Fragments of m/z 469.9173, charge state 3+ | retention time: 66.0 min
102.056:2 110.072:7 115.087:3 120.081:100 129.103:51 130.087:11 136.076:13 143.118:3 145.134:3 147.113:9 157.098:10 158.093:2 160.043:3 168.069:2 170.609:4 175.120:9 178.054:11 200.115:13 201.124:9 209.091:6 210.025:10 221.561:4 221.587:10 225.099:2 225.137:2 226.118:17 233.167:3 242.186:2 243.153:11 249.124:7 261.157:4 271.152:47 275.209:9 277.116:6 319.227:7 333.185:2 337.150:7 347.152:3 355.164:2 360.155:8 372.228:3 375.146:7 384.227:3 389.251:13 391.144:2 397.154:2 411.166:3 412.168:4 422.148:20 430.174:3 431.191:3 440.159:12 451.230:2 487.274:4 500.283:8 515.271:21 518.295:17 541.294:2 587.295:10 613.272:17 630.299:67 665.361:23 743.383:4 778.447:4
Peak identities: 147.113 -> y1; 275.209 -> y2; 389.251 -> y3; 518.295 -> y4; 665.361 -> y5; 333.185 -> y5^2; 778.447 -> y6; 200.115 -> b1; 271.152 -> b2; 515.271 -> b4; 630.299 -> b5; 743.383 -> b6; 129.103 -> y1-H2O; 130.087 -> y1-NH3; 372.228 -> y3-NH3; 500.283 -> y4-H2O; 613.272 -> b5-NH3; 249.124 -> int. FE-CO; 277.116 -> int. FE; 360.155 -> int. PFD; 431.191 -> int. APFD; 102.056 -> E immonium; 120.081 -> F immonium
Peptide matches:
1. [+43.0058]-RAPFDLFENKK - high, 99%
Mods: carbamylation on the N-terminus
Mass error: -0.4 ppm
Share of listed intensity explained: 64%
Backbone bonds with an ion: 9 of 10

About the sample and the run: Organism: Homo sapiens. Recorded for this sample: material: colon tissue; method: LC-MS/MS, Q Exactive HF. The digesting enzyme was trypsin. Fragmentation = HCD.